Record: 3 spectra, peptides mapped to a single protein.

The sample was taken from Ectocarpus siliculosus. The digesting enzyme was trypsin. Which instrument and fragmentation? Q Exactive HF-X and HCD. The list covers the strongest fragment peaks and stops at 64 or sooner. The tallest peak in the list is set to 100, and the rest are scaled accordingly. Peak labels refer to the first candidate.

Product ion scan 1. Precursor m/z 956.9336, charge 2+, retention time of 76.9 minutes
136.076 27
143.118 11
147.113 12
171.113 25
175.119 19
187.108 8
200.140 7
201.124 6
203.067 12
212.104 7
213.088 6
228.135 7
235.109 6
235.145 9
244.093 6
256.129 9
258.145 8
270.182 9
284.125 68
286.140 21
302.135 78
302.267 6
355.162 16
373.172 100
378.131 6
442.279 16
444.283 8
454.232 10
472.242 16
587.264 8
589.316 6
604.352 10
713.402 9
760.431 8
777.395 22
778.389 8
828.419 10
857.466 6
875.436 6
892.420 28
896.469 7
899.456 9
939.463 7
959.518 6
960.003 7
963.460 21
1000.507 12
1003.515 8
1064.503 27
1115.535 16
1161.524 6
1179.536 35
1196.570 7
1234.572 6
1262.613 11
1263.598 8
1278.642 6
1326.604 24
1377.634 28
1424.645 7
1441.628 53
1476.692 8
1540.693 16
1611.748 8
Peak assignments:
  373.172 b4
  302.135 b3
  284.125 b3-H2O
  1441.628 y13
  1179.536 y11
  892.420 y8
  1377.634 y13-CH4SO
  1064.503 y10
  171.113 internal-VA
  1326.604 y12
  777.395 y7
  286.140 internal-AVD
  963.460 y9
  175.119 y1
  1540.693 y14
  442.279 y4
  355.162 b4-H2O
  472.242 b5
  1115.535 y11-CH4SO
  203.067 b2
  1000.507 y10-CH4SO
  143.118 internal-VA-CO
  1262.613 y12-CH4SO
  454.232 b5-H2O
  828.419 y8-CH4SO
  899.456 y9-CH4SO
  270.182 internal-VAV
  1611.748 y15
  1476.692 y14-CH4SO
  258.145 internal-SVA
  587.264 b6
  187.108 internal-SV
  589.316 y5
  1161.524 y11-H2O
  378.131 internal-DFD
First choice: DSVAVDFDTADSTM[+15.9949]GPLR
Posterior probability: 99%

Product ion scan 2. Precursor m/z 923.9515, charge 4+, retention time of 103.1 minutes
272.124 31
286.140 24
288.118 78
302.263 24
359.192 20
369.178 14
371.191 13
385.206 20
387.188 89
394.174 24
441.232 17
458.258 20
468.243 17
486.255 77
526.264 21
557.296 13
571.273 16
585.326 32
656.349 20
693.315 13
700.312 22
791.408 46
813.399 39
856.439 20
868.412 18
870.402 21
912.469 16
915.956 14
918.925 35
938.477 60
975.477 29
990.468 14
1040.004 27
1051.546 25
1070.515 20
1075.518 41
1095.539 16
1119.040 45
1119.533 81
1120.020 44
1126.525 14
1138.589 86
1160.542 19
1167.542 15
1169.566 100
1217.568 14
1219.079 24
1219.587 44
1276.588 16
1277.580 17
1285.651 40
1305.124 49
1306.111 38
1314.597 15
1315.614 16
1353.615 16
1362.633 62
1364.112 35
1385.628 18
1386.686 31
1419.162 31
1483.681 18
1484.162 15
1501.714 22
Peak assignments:
  1169.566 y21²⁺
  387.188 b4
  1119.533 y20²⁺ iso1
  288.118 b3
  486.255 b5
  1362.633 y25²⁺
  1305.124 y24²⁺
  1119.040 y20²⁺
  1219.587 y22²⁺ iso1
  1075.518 y19²⁺
  813.399 y6
  918.925 y16²⁺
  585.326 b6
  1419.162 y26²⁺
  272.124 internal-AAE
  975.477 y17²⁺
  1040.004 y18²⁺
  1219.079 y22²⁺
  286.140 y4²⁺
  700.312 y5
  870.402 y24³⁺
  1070.515 y9
  359.192 a4
  458.258 a5
  856.439 b9
  385.206 internal-GEVV
  656.349 b7
  1160.542 y21-H2O²⁺
  1483.681 y27²⁺
  868.412 y15²⁺
  1385.628 y12
  468.243 b5-H2O
  1353.615 y25-H2O²⁺
  1276.588 y23²⁺
  912.469 y7
  571.273 y4
  1167.542 y10-H2O
  1314.597 y11
  369.178 b4-H2O
  371.191 internal-VAAE
  693.315 y12²⁺
First choice: TGEVVVAAELDGDVTSAELTVNHAEDSAVLEVC[+57.0215]HR
Posterior probability: 99%

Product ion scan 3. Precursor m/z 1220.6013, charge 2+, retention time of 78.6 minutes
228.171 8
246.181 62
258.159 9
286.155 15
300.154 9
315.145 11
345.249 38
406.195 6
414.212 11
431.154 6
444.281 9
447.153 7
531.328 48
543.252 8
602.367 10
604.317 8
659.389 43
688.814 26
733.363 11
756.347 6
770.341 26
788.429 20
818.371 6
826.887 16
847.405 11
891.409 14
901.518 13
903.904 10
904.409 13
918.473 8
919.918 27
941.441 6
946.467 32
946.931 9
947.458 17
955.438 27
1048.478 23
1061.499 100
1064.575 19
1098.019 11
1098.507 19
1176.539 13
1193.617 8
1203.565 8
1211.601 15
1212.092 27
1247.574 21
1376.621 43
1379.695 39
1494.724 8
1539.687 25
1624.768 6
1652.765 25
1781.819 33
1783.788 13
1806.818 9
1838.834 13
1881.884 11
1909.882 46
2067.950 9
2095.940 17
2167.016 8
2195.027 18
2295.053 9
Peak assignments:
  1061.499 b9
  246.181 y2
  531.328 y4
  1909.882 b16
  1376.621 b11
  659.389 y6
  1379.695 y11
  345.249 y3
  1781.819 b14
  946.467 b8
  955.438 b16²⁺
  919.918 b15²⁺
  1212.092 parent-NH3²⁺
  770.341 b12²⁺
  688.814 b11²⁺
  1539.687 b12
  1652.765 b13
  1048.478 b17²⁺
  1247.574 b10
  788.429 y7
  1064.575 y9
  2195.027 b18
  2095.940 b17
  826.887 b13²⁺
  286.155 internal-WV
  1211.601 parent-H2O²⁺
  891.409 b14²⁺
  901.518 y8
  1838.834 b15
  315.145 internal-GAW
  1098.019 b18²⁺
  1881.884 a16
  733.363 b6
  414.212 internal-QRE
  847.405 b7
  602.367 y5
  258.159 internal-WV-CO
  300.154 internal-LEG
  946.931 b16-NH3²⁺
  2067.950 a17
  1193.617 y10
  1494.724 y12
  2167.016 a18
  604.317 b5
  228.171 y2-H2O
  918.473 a8
  406.195 internal-EYL
  818.371 b13-NH3²⁺
  1624.768 a13
  431.154 internal-DWE
First choice: FTAQRENVDWEYLEGAWVVK
Posterior probability: 99%

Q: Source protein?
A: Adhesin domain-containing protein (Esi_0024_0144, D8LJ91).

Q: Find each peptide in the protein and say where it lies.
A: DSVAVDFDTADSTMGPLR (142-159), TGEVVVAAELDGDVTSAELTVNHAEDSAVLEVCHR (183-217), FTAQRENVDWEYLEGAWVVK (251-270).

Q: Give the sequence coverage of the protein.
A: 25% of the protein: 73 of 292 residues.